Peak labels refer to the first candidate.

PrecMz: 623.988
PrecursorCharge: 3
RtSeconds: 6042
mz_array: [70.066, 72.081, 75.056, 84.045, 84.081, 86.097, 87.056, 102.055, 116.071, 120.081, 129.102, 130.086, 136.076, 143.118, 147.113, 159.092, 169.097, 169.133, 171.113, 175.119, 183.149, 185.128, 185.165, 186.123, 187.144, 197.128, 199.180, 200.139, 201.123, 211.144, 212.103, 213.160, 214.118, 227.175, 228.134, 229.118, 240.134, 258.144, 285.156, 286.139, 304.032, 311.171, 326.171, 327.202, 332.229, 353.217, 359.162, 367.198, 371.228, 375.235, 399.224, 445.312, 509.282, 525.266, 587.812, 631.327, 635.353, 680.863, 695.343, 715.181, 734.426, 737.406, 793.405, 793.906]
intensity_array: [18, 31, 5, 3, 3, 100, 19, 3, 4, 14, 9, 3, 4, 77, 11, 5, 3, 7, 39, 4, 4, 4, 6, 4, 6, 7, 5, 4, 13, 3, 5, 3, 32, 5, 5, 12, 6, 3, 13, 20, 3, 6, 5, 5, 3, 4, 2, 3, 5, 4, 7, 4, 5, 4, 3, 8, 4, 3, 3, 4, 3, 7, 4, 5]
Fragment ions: y1+ +K (147.113), y3+ +GK (332.229), y4+ +L (445.312), y12++ (695.343), y14++ +PV (793.405), b2+ +GI (171.113), b3+ +N (285.156), y1-H2O+ (129.102), y1-NH3+ (130.086), a2+ (143.118), PV-CO internal (169.133), GK internal (186.123), PV internal (197.128), IN-CO internal (200.139), VE-CO internal (201.123), NP internal (212.103), IN internal (228.134), VE internal (229.118), VEG internal (286.139), NPV internal (311.171), PVE internal (326.171), P immonium (70.066), V immonium (72.081), E-H2O immonium (84.045), K-NH3 immonium (84.081), L/I immonium (86.097), N immonium (87.056), E immonium (102.055), W immonium (159.092), y14++ 13C (793.906)
Call: GINPVEGWDAAWELGKK (confidence 90%)
PTMs: none; Theoretical neutral mass: 1868.9421 Da; Explained intensity: 70%; Organism: Cryptococcus neoformans; Stretches of unproven order: G1-I2, P4-V5, E6-E13, G15-K16

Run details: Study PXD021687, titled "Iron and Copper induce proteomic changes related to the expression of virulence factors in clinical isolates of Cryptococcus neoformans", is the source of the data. Taxon: Cryptococcus neoformans VNI. The protease used was trypsin. The mass spectrometer used for acquisition was Q Exactive HF.